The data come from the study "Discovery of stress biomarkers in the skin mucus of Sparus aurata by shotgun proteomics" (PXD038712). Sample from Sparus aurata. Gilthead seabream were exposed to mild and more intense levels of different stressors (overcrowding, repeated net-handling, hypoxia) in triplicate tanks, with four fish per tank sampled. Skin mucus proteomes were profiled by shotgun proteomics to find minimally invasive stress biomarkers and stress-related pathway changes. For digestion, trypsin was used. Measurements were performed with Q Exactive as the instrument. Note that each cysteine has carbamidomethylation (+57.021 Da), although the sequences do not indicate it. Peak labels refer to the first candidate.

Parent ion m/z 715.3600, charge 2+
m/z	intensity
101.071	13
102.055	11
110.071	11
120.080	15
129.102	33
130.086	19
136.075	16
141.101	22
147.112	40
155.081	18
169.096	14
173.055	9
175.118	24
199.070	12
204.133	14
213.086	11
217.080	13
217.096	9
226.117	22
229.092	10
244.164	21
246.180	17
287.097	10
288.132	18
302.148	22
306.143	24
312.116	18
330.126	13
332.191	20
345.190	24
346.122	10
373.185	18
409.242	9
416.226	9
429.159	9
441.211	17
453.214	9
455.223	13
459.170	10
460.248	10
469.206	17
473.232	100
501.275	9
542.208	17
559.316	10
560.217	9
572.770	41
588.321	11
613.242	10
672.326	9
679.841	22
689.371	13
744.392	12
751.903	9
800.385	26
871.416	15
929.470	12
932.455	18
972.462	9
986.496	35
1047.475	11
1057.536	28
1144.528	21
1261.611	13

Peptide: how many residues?
Residues: 15.

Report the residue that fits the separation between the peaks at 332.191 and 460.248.
It works out to 128.057, which fits glutamine (Q) (residue mass 128.059).

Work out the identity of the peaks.
147.112 y1 | 986.496 y10 | 129.102 y1-H2O | 1057.536 y11 | 345.190 a4 | 679.841 y14++ | 141.101 a2 | 302.148 PGF internal | 226.117 b3 | 332.191 y3 | 130.086 y1-NH3 | 373.185 b4 | 120.080 Imm-F | 169.096 b2 | 101.071 Imm-Q | 1261.611 y13 | 929.470 y9 | 744.392 y7 | 559.316 y5 | 460.248 y4

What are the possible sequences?
* APGFAGGQGQVQGQK 99%

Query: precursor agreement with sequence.
The theoretical value, m/z 715.3628, yields a relative error of -3.9 ppm.

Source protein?
Ras-responsive element-binding protein 1 (RREB1, A0A671WQ15), residues 624 to 638.

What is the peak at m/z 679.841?
The m/z 679.841 peak is y14++, meaning the last 14 residues (PGFAGGQGQVQGQK), charge 2+.